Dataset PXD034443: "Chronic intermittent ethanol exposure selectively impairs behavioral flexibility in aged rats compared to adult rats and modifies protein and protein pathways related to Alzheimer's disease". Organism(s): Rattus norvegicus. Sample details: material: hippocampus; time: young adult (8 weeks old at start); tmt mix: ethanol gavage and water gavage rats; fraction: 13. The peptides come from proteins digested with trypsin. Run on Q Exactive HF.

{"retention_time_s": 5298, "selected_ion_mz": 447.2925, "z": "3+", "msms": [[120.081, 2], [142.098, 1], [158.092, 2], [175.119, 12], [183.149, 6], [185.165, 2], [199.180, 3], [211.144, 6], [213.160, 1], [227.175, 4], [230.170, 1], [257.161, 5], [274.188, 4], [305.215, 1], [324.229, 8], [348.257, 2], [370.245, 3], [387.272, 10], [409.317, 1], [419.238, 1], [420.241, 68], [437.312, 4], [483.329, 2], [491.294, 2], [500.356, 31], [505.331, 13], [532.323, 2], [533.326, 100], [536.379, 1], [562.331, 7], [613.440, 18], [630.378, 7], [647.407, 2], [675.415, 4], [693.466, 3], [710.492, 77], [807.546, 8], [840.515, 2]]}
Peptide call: [+304.2071]-DLPPILLVR (confident)
Elemental formula: C57[13C]7H111N13[15N]2O15 | Theoretical neutral mass: 1338.8560 Da | Precursor error: -0.2 ppm | Measured neutral mass: 1338.856 Da | Order not shown by the fragments: none
Matched peaks: 175.119: y(1)+, 274.188: y(2)+, 387.272: y(3)+, 500.356: y(4)+, 613.440: y(5)+, 710.492: y(6)+, 807.546: y(7)+, 420.241: b(1)+, 533.326: b(2)+, 630.378: b(3)+, 840.515: b(5)+, 158.092: y(1)-NH3+, 257.161: y(2)-NH3+, 370.245: y(3)-NH3+, 483.329: y(4)-NH3+, 693.466: y(6)-NH3+, 505.331: a(2)+, 183.149: internal-LP-CO, 185.165: internal-LV-CO, 199.180: internal-IL-CO, 211.144: internal-LP, 213.160: internal-LV, 227.175: internal-IL, 324.229: internal-PIL, 437.312: internal-PILL, 536.379: internal-PILLV, 305.215: cleaved tag